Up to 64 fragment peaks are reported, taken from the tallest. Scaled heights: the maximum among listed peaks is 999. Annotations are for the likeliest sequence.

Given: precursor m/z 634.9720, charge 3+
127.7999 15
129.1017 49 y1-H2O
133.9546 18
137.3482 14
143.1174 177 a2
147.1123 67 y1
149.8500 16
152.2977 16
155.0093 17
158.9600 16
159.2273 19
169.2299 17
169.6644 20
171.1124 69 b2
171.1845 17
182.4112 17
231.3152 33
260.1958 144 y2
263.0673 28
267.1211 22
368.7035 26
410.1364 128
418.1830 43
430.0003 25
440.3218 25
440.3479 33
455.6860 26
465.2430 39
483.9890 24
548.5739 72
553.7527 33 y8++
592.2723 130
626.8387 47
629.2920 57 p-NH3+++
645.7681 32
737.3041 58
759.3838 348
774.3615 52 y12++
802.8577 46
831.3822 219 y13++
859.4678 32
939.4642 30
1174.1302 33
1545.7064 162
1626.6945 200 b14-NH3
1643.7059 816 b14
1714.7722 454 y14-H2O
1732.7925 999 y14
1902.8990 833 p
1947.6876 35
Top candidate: AVANQVVDNYYRPDLK with a calcium ion in place of two protons (+37.947 Da) (unlocalised)
Estimated confidence: tentative, 40%
Other candidates: something unlisted (tentative, 60%)
Precursor neutral mass: 1901.894 Da

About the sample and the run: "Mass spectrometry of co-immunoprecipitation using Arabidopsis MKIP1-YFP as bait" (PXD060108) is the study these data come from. The analysed material came from Arabidopsis thaliana. Sample details: strain: Col-0; extract: anti-YFP co-immunoprecipitate. The proteins underwent trypsin digestion. The mass spectrometer used for acquisition was Q Exactive. Multiply charged fragments may be listed at their singly charged m/z, since the data were charge-deconvoluted.